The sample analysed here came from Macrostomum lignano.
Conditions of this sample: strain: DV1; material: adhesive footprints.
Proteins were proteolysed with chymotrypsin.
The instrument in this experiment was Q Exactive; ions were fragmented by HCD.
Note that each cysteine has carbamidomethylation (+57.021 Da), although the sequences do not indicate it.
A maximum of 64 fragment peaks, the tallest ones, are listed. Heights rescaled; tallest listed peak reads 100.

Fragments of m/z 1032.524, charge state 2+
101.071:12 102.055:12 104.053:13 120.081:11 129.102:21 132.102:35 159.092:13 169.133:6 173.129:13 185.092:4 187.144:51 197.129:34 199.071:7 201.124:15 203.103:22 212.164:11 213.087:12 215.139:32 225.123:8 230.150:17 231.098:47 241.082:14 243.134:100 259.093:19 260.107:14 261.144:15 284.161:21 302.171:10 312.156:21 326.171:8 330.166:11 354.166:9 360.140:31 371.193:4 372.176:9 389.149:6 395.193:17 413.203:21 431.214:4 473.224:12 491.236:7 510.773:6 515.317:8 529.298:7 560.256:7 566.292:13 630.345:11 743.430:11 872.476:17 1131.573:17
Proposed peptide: TLTKADLEMQIESLTEEL, 99%
Share of listed intensity explained: 81%
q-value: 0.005
From protein: Keratin, type I cytoskeletal 10 (KRT10, P13645)
Taxon: Homo sapiens
Neutral mass: 2063.033 Da
Stretches of unproven order: T1-L2, T3-A5, M9-Q10, I11-L14, T15-E16
Identified fragments: Q immonium (101.071), E immonium (102.055), M immonium (104.053), y1 (132.102), int. SL-CO (173.129), a2 (187.144), b2-H2O (197.129), int. SL (201.124), int. TE-CO (203.103), int. TE-H2O (213.087), b2 (215.139), int. TK (230.150), int. TE (231.098), int. EE-H2O (241.082), y2-H2O (243.134), int. EE (259.093), int. MQ (260.107), y2 (261.144), int. SLT-H2O (284.161), int. SLT (302.171), int. IES-H2O (312.156), int. IES (330.166), int. TEE (360.140), int. QIE (371.193), y3-H2O (372.176), int. EMQ (389.149), int. ESLT (431.214), y4-H2O (473.224), y4 (491.236), b5 (515.317), b10²⁺ (566.292), b6 (630.345), b7 (743.430), b8 (872.476), b10 (1131.573)